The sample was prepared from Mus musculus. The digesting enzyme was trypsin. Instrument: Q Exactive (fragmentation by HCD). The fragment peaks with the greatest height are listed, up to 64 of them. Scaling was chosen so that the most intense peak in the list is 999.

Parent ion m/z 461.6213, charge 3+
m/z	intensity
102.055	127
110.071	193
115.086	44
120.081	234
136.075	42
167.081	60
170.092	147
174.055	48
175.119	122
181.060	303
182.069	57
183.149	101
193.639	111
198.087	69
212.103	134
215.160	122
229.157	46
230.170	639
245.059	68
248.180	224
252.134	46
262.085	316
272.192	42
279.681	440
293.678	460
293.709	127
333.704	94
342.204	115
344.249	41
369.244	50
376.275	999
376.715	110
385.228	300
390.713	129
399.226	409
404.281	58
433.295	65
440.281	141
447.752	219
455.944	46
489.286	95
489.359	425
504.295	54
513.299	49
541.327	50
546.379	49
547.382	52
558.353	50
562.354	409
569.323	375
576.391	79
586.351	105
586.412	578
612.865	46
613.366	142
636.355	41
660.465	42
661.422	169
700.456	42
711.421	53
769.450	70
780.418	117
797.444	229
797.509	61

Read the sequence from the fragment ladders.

The precursor is at m/z 461.6213, its charge is 3+, and its neutral mass is 1381.842 Da.

y series read C-terminus first; origin at water plus a proton (19.018):
y1 376.275: +357.257 = K(+229.16)
y2 489.359: +113.084 = L/I
y3 586.412: +97.053 = P
y4 700.456: +114.044 = N
y5 797.509: +97.053 = P
Difference between MH+ and the last y ion: 585.34 = a gap (residues unknown)

For the b series, read from the N-terminus and start from a proton (1.007):
b 586.351: +585.344 = a gap (residues unknown)
b 797.444: +211.093 = maybe N + P; order not shown
Step from the final b ion to the whole peptide (MH+ - H2O): 567.39 = a gap (residues unknown)

Combined: <585.344>PNPLK[TMT6plex]. These steps give only the mass of each gap. Leu and Ile weigh the same, so both are written L.

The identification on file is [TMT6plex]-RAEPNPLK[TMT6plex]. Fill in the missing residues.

Gap 585.344 -> [TMT6plex]-RAE (585.344)
Its calculated mass is 1381.845 Da, and the precursor gives 1381.842.

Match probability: 99%
Labelled peaks:
E immonium 102.055
b1²⁺ 193.639
PN internal 212.103
b2²⁺ 229.157
tag ion 230.170
b3²⁺ 293.678
y3²⁺ 293.709
b4²⁺ 342.204
y1 376.275
b5-NH3²⁺ 390.713
b5²⁺ 399.226
b2-NH3 440.281
b6²⁺ 447.752
precursor-NH3³⁺ 455.944
y2 489.359
b7²⁺ 504.295
a3 558.353
b3-NH3 569.323
b3 586.351
y3 586.412
y4 700.456
a5 769.450
b5-NH3 780.418
b5 797.444
y5 797.509